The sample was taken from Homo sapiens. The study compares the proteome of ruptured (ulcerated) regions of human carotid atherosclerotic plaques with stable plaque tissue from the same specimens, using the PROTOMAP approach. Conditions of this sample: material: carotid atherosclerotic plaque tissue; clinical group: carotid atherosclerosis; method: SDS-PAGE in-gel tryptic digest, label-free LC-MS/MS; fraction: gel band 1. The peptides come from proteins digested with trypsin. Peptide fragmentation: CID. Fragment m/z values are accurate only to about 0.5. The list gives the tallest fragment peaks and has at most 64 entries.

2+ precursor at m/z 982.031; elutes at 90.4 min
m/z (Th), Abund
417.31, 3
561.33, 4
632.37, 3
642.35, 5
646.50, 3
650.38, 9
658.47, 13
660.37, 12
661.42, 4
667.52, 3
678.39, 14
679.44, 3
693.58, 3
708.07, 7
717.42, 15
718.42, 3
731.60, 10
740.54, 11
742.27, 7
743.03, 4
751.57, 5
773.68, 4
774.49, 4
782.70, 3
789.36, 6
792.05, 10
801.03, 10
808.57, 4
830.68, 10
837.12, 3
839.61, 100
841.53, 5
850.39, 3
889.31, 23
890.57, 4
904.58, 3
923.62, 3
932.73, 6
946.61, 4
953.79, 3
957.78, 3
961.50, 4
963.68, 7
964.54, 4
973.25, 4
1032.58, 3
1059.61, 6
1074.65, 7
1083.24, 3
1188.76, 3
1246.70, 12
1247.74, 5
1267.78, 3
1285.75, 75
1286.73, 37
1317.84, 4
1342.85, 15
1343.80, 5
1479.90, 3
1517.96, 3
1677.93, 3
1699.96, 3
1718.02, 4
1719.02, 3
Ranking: {"VSVPTH(cam)PEAVGDASLTVVK": "90%"}
Modified residues: carbamidomethylation on H6
Formula: C86H143N23O29
Calculated mass: 1962.0422 Da
Bond coverage: 11 of 18
Protein: Versican core protein (VCAN, P13611)
Location: 101-119
Order not shown by the fragments: S2-V3, P4-T5, A9-V10, G11-D12, S14-L15, T16-V17, V18-K19
Peak identities: 646.50 = y6; 717.42 = y7; 1059.61 = y11; 1188.76 = y12; 1285.75 = y13; 1479.90 = y14; 740.54 = y14++; 1677.93 = y16; 839.61 = y16++; 932.73 = y18++; 678.39 = b6; 904.58 = b8; 1074.65 = b10; 1246.70 = b12; 1317.84 = b13; 1517.96 = b15; 1718.02 = b17; 1267.78 = y13-H2O; 731.60 = y14-H2O++; 830.68 = y16-H2O++; 660.37 = b6-H2O; 801.03 = b16-H2O++; 1699.96 = b17-H2O; 650.38 = a6; 889.31 = y17++ or y9; 973.25 = prec-H2O++; 661.42 = b6-H2O iso1; 679.44 = b6 iso1; 718.42 = y7 iso1; 1247.74 = b12 iso1; 1286.73 = y13 iso1; 1719.02 = b17 iso1